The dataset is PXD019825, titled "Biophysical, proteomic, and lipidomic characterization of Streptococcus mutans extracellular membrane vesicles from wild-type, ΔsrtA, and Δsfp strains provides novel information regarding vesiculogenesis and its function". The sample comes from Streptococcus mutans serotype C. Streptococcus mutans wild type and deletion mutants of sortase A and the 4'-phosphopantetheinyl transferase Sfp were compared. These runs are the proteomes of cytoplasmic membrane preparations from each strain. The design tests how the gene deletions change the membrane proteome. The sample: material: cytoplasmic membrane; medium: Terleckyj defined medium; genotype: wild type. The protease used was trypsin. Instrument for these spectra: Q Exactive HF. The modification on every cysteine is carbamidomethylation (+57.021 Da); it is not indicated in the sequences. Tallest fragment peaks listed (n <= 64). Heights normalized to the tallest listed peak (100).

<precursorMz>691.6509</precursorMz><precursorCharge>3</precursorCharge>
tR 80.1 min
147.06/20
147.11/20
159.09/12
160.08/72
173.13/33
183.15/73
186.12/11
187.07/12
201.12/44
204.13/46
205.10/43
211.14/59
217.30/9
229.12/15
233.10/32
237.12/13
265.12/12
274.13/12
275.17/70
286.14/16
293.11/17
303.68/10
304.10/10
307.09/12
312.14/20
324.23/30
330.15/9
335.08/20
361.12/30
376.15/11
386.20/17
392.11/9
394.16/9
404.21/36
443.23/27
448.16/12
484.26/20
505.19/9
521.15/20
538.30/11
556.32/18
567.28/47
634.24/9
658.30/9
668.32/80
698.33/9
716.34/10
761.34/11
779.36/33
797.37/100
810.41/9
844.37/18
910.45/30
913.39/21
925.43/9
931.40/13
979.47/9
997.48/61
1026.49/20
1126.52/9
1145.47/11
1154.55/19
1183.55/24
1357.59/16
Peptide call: ITYGDYAEYTKTDEFEK, fairly high, 90%
Error: +2.2 ppm | Source protein: Gramicidin S synthetase (SMU_1341c, Q8DTJ6) | Organism: Streptococcus mutans | Measured neutral mass: 2071.931 Da
Explained peaks:
| m/z | ion |
|---|---|
| 997.48 | y8 |
| 913.39 | b8 |
| 147.11 | y1 |
| 761.34 | b13^2+ |
| 979.47 | y8-H2O |